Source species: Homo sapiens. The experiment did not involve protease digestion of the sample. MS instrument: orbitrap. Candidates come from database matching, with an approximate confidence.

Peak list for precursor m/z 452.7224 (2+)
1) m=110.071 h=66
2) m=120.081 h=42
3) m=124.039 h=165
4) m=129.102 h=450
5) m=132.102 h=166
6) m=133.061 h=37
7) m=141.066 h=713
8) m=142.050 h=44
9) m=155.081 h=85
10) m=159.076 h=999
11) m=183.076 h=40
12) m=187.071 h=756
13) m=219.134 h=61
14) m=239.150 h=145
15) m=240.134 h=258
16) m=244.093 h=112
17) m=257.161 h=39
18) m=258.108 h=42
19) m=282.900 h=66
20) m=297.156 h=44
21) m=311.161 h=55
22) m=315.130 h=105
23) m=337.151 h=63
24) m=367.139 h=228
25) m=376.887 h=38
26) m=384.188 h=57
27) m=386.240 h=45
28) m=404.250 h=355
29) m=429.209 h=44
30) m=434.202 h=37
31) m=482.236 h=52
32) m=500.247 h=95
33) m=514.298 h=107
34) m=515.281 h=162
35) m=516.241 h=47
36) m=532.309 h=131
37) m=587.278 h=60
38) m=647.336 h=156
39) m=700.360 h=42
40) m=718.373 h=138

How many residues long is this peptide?
Number of residues: 9.

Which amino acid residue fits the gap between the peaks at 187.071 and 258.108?
The residue matching the gap of 71.037 is alanine (A), residue mass 71.037.

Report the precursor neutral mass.
By the relation M = (m/z − 1.00728) × 2, M is 903.430 Da.

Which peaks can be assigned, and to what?
- y1 +L, 132.102
- y2 +S, 219.134
- y4 +KG, 404.250
- y5 +Q, 532.309
- y6 +D, 647.336
- y7 +A, 718.373
- b2 +GE, 187.071
- b3 +A, 258.108
- y4-H2O, 386.240
- y5-H2O, 514.298
- y5-NH3, 515.281
- y7-H2O, 700.360
- a2, 159.076
- internal DQ, 244.093
- internal QK, 257.161
- internal ADQ, 315.130
- internal DQKG, 429.209

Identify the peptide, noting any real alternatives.
GEADQKGSL (prob. 0.99)

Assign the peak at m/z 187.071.
The signal at m/z 187.071 corresponds to b2, namely the first 2 residues (GE), charge 1+.

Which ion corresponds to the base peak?
That peak, m/z 159.076, is a2: the first 2 residues (GE), charge 1+, minus CO.